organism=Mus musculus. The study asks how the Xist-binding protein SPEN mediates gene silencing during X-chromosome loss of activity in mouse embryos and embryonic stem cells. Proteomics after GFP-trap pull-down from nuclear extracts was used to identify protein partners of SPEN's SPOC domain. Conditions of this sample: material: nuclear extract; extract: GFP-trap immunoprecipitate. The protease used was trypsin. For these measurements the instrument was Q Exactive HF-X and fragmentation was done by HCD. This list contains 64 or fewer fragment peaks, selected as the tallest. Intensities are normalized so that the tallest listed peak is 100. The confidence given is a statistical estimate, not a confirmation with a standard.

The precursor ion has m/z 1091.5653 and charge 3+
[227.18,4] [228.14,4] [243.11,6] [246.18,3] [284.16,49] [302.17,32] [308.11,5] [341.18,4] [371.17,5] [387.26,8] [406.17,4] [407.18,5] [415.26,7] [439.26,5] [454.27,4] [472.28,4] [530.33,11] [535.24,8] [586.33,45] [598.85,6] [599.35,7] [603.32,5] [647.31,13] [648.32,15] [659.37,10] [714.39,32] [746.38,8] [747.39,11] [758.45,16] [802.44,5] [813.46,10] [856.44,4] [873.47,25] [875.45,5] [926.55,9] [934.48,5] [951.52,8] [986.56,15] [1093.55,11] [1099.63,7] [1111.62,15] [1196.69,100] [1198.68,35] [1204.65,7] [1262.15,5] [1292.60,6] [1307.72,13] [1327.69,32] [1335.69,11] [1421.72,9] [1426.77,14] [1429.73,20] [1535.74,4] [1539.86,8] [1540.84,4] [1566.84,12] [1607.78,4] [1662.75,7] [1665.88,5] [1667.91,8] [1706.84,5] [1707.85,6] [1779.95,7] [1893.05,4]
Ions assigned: 246.18 y2 | 530.33 y5 | 659.37 y6 | 758.45 y7 | 873.47 y8 | 986.56 y9 | 1099.63 y10 | 1196.69 y11 | 598.85 y11²⁺ | 1566.84 y14 | 1779.95 y16 | 1893.05 y17 | 1204.65 y22²⁺ | 1262.15 y23²⁺ | 1335.69 y24²⁺ | 1429.73 y26²⁺ | 302.17 b3 | 415.26 b4 | 472.28 b5 | 603.32 b6 | 1607.78 b15 | 1706.84 b16 | 856.44 y8-NH3 | 1307.72 y12-NH3 | 284.16 b3-H2O | 454.27 b5-H2O | 387.26 a4 | 227.18 internal LI | 228.14 internal LN | 243.11 internal NQ | 371.17 internal NQQ | 439.26 internal PLLD | 599.35 y11²⁺+i | 1707.85 b16+i
Peptide: TSLIGMFDSDANKLNVNQQPLLDVEGNLVK [99%]
Molecular formula: C142H234N38O48S; Mass error: -0.5 ppm; Explained intensity: 55%; Bonds covered: 18 of 29; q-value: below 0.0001; Precursor neutral mass: 3271.674 Da